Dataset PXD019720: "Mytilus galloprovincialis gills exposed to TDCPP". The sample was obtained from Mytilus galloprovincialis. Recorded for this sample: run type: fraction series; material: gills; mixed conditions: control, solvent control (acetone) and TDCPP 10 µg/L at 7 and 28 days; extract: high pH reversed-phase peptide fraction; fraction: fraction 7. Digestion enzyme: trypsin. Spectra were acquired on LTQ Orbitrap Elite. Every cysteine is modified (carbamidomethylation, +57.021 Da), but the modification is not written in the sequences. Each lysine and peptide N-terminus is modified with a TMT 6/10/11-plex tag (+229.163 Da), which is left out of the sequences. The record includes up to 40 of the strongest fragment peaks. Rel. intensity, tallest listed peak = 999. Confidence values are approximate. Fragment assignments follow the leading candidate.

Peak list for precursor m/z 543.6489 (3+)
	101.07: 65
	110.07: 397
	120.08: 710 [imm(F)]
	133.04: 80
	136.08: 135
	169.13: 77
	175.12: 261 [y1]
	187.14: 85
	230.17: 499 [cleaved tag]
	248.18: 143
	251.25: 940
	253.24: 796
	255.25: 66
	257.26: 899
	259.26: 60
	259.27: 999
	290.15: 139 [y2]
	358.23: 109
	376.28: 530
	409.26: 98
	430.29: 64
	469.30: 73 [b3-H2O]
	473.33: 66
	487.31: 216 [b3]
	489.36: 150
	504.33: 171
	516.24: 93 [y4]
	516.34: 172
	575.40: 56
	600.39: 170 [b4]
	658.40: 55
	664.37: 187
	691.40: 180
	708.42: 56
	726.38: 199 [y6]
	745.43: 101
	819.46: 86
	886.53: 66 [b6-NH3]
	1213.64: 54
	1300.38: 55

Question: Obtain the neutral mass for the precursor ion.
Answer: M = (m/z − 1.00728) × 3 = 1627.925 Da.

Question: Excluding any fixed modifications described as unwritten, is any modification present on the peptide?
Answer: Nope.

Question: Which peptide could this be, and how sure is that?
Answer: GISLFRPIPEDR
Confidence: near certain, 99%